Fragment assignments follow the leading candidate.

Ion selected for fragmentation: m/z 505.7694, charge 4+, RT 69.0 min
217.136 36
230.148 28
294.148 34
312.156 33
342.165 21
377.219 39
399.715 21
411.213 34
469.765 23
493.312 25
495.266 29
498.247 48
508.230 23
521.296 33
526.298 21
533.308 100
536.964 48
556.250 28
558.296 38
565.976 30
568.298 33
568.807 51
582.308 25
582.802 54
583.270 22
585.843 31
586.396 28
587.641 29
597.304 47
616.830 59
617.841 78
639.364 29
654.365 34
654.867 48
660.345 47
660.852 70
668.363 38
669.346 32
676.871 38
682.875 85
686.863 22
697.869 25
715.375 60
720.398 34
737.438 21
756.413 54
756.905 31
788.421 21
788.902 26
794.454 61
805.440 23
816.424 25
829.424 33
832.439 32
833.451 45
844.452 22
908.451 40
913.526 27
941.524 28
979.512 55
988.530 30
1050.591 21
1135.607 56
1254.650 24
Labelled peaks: 294.148 y2, 498.247 y4, 597.304 y5, 908.451 y8, 617.841 y11^2+, 788.421 y14^2+, 558.296 y15^3+, 654.867 b12^2+, 377.219 y3-64, 533.308 y5-64, 756.413 y14-64^2+
Top hit: FISPFGHGLRPVDVGFM[Oxidation]K 0.90
Chemical formula: C95H142N24O23S
Error: +4.2 ppm
Explained intensity: 23%
Cleavages seen: 8 of 17
Species: Homo sapiens
Neutral mass: 2019.048 Da
Termini: one end was not made by the enzyme

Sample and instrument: Biological source: Homo sapiens. Peptides were generated by digestion with trypsin. The peptides were measured on timsTOF Pro.